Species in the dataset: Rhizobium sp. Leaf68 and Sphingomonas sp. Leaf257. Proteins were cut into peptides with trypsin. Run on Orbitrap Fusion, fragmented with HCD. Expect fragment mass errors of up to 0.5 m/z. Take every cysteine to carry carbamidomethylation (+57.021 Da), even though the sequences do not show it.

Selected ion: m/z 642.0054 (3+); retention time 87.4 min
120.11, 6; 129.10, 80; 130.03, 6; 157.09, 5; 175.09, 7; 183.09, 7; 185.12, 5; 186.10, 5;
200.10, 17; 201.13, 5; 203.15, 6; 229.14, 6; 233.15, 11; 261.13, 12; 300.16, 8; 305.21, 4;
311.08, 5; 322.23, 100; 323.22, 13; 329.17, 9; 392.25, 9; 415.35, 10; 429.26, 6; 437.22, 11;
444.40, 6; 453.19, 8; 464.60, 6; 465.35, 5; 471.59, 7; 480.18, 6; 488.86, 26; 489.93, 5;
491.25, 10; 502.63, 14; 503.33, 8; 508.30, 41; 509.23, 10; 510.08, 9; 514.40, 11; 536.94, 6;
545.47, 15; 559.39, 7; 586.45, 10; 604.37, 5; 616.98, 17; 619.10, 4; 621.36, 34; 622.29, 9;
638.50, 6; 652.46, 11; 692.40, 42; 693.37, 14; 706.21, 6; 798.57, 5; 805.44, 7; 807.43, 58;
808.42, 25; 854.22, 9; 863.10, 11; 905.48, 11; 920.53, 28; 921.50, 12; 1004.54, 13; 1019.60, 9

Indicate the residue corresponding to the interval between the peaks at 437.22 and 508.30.
Here the gap is 71.08, a match for alanine (A) with its residue mass of 71.04.

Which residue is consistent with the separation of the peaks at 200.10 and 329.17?
Observed 129.07, residue mass 129.04, matched to glutamate (E).

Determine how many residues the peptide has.
It has 17 residues.

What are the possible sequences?
AKEGKPYMVLDAIADFR (confidence 0.99)

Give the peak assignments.
120.11 F immonium | 157.09 y1-H2O | 175.09 y1 | 183.09 b2-NH3 | 200.10 b2 | 305.21 y2-NH3 | 322.23 y2 | 329.17 b3 | 437.22 y3 | 444.40 b8-H2O 2+ | 453.19 b8 2+ | 491.25 y4-NH3 | 502.63 b9 2+ | 508.30 y4 | 509.23 y4 isotope | 514.40 b5 | 559.39 b10 2+ | 604.37 y5-NH3 | 616.98 b11 2+ | 621.36 y5 | 622.29 y5 isotope | 652.46 b12 2+ | 692.40 y6 | 693.37 y6 isotope | 798.57 y14 2+ | 807.43 y7 | 808.42 y7 isotope | 863.10 y15 2+ | 905.48 b8 | 920.53 y8 | 921.50 y8 isotope | 1004.54 b9 | 1019.60 y9

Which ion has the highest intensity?
What appears at m/z 322.23 is y2, namely the last 2 residues (FR), charge 1+.

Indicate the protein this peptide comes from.
Deoxyhypusine synthase-like protein (HKX05_01245, A0A147J7C0, Sphingomonas sanguinis), residues 218 to 234 (other genes whose proteins hold it: 3).